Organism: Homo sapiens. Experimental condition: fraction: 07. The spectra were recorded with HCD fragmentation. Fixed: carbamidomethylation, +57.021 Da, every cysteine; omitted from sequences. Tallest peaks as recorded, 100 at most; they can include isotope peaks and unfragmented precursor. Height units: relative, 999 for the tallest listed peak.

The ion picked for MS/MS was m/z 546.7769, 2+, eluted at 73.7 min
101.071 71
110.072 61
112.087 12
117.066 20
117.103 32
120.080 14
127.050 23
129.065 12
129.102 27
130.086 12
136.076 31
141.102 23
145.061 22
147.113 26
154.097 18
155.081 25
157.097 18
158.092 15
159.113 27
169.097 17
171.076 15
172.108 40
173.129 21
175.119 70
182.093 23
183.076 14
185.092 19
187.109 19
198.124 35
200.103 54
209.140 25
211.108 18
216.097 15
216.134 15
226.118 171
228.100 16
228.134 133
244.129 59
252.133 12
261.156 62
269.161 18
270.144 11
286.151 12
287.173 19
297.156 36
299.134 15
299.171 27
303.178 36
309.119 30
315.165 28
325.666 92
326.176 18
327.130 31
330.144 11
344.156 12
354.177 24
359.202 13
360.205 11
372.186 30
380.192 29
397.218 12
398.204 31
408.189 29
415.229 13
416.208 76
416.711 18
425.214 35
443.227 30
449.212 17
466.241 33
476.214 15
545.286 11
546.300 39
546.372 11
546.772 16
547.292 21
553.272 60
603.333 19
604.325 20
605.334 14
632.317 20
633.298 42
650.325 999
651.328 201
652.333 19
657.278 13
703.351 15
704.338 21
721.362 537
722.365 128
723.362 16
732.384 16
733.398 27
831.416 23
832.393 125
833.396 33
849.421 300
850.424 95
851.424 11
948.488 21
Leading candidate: GSVQAPSYGAR
Posterior probability: 99%
Other contenders: none found
Molecular formula: C46H73N15O16 | Calculated monoisotopic mass: 1091.5360 Da | Precursor error: +3.0 ppm | From protein: Keratin, type I cytoskeletal 18 (KRT18, P05783) | Species: Homo sapiens | Order taken from the database: G1-S2, G9-A10
Fragment ions:
* 650.325 = y6+
* 721.362 = y7+
* 849.421 = y8+
* 651.328 = y6+ M+1
* 226.118 = b3-H2O+
* 228.134 = int(VQ)
* 722.365 = y7+ M+1
* 832.393 = y8-NH3+
* 850.424 = y8+ M+1
* 325.666 = y6++
* 416.208 = y8-H2O++
* 101.071 = immonium Q
* 175.119 = y1+
* 553.272 = y5+
* 244.129 = b3+
* 200.103 = int(QA)
* 633.298 = y6-NH3+
* 172.108 = int(QA-CO)
* 303.178 = y3+
* 297.156 = int(QAP)
* 425.214 = y8++
* 833.396 = y8-NH3+ M+1
* 466.241 = y4+
* 136.076 = immonium Y
* 372.186 = b4+
* 443.227 = b5+
* 315.165 = int(SVQ)
* 299.171 = int(VQA)
* 159.113 = int(SV-CO)
* 354.177 = b4-H2O+
* 141.102 = int(AP-CO)
* 127.050 = b2-H2O+
* 831.416 = y8-H2O+
* 145.061 = b2+
* 948.488 = y9+
* 704.338 = y7-NH3+
* 117.066 = a2+
* 632.317 = y6-H2O+
* 187.109 = int(SV)
* 652.333 = y6+ M+2
* 185.092 = int(PS)
* 416.711 = y8-H2O++ M+1
* 157.097 = int(PS-CO)
* 449.212 = y4-NH3+
* 169.097 = int(AP)
* 546.772 = precursor++
* 723.362 = y7+ M+2
* 158.092 = y1-NH3+
* 476.214 = int(PSYGA)
* 216.134 = a3+
* 703.351 = y7-H2O+
* 415.229 = a5+
* 112.087 = immonium R-NH3
* 129.065 = int(GA)
* 286.151 = y3-NH3+
* 851.424 = y8+ M+2